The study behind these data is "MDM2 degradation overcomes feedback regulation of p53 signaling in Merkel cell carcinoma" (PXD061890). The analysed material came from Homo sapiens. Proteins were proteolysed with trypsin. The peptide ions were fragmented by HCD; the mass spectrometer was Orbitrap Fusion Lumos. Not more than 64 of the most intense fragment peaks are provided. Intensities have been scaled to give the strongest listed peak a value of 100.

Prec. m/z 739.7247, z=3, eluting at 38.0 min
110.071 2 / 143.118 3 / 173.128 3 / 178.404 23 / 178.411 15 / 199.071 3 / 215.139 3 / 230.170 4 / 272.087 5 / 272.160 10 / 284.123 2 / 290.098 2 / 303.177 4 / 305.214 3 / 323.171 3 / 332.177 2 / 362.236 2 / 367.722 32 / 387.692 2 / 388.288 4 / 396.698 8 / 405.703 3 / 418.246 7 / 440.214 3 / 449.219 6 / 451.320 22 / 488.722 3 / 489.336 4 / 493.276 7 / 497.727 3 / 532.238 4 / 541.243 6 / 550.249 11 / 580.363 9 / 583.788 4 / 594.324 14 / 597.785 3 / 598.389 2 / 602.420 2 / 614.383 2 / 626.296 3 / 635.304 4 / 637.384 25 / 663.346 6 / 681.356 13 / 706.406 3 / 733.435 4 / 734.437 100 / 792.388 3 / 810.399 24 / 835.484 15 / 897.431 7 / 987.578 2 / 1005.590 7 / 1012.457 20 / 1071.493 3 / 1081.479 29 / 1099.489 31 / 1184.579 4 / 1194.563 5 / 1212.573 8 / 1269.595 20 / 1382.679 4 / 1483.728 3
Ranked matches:
#1 (tmtpro)-GMTSESDSIGLTPGEK(tmtpro) (99%)
Chemical formula: C81[13C]14H159N19[15N]4O34S
Mass error: +1.4 ppm
Explained intensity: 76%
Cleavages seen: 15 of 15
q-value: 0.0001
Protein match: DNA mismatch repair protein Msh6 (MSH6, P52701)
Position in protein: 661-676
Order not fixed by the main ion series: none
Fragment matches:
y1: 451.320
y2: 580.363
y3: 637.384
y4: 734.437
y4^2: 367.722
y5: 835.484
y5^2: 418.246
y7: 1005.590
b1: 362.236
b2: 493.276
b3: 594.324
b4: 681.356
b5: 810.399
b6: 897.431
b7: 1012.457
b8: 1099.489
b9: 1212.573
b10: 1269.595
b11: 1382.679
b12: 1483.728
y7-18: 987.578
b4-18: 663.346
b5-18: 792.388
b8-18: 1081.479
b9-18: 1194.563
a8: 1071.493
a9: 1184.579
internal-LT: 215.139
internal-SDS-18: 272.087
internal-GLT: 272.160
internal-PGE: 284.123
internal-SDS: 290.098
tag ion: 305.214